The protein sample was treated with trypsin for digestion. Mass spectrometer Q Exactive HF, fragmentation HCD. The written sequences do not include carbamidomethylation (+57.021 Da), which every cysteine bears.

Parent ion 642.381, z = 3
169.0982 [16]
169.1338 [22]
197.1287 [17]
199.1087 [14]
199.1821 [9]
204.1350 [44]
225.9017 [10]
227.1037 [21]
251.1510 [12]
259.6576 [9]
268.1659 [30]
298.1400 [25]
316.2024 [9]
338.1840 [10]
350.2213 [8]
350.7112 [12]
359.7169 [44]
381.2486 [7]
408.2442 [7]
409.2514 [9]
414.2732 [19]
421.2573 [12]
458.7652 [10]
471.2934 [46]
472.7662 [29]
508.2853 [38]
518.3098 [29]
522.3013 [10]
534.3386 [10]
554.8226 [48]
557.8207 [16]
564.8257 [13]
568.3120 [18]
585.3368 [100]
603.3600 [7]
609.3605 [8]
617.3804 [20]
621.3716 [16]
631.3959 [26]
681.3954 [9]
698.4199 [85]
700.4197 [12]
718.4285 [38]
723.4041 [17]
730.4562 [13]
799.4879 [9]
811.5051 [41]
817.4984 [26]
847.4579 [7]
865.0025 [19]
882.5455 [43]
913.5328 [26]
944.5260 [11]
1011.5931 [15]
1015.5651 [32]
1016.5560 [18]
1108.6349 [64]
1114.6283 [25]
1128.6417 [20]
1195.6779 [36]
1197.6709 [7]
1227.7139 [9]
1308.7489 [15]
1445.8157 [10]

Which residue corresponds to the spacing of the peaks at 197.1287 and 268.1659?
Taking the difference yields 71.0372, in agreement with alanine (A), residue mass 71.0371.

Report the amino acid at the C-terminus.
Lysine, written K.

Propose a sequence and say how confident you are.
VPAVIHLSPEALLNGPIGK - 99%

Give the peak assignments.
169.0982: int(PA); 169.1338: a(2); 197.1287: b(2); 199.1087: int(PE-CO); 204.1350: y(2); 227.1037: int(PE); 251.1510: int(IH); 268.1659: b(3); 298.1400: int(PEA); 338.1840: int(HLS); 350.2213: int(VIH); 381.2486: int(PAVI); 409.2514: b(8)²⁺; 414.2732: y(4); 421.2573: int(AVIH); 471.2934: y(5); 518.3098: int(PAVIH); 522.3013: b(10)²⁺; 554.8226: y(11)²⁺; 557.8207: b(11)²⁺; 568.3120: y(6)-NH3; 585.3368: y(6); 609.3605: y(18)³⁺; 617.3804: b(6); 631.3959: int(PAVIHL); 681.3954: y(7)-NH3; 698.4199: y(7); 723.4041: y(14)²⁺; 730.4562: b(7); 799.4879: b(8)-H2O; 811.5051: y(8); 817.4984: b(8); 865.0025: y(17)²⁺; 882.5455: y(9); 913.5328: y(18)²⁺; 1011.5931: y(10); 1108.6349: y(11); 1114.6283: b(11); 1195.6779: y(12); 1227.7139: b(12); 1308.7489: y(13); 1445.8157: y(14)